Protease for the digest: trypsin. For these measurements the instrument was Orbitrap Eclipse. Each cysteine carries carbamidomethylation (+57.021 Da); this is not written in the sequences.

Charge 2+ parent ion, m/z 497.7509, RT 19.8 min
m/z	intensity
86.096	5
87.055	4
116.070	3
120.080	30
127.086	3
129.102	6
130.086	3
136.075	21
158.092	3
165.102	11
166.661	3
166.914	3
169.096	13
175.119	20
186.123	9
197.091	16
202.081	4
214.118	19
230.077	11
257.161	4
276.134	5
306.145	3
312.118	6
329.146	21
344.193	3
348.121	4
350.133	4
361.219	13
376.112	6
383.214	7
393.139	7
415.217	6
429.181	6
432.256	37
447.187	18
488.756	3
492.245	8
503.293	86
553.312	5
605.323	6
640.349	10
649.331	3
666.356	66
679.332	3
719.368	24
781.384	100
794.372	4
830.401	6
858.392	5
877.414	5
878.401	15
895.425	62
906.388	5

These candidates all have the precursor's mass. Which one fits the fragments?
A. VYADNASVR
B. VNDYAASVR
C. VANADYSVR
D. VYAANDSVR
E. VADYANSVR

VNDYAASVR, candidate B.

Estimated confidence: 99%
Assignments:
781.384 y7
503.293 y5
666.356 y6
895.425 y8
432.256 y4
329.146 b3
136.075 Imm-Y
175.119 y1
214.118 b2
197.091 b2-NH3
878.401 y8-NH3
361.219 y3
230.077 internal-ND
186.123 a2
393.139 internal-NDY
312.118 b3-NH3
877.414 y8-H2O
257.161 y2-NH3
350.133 internal-DYA
87.055 Imm-N
202.081 internal-ND-CO
306.145 internal-YAA
649.331 y6-NH3
344.193 y3-NH3
158.092 y1-NH3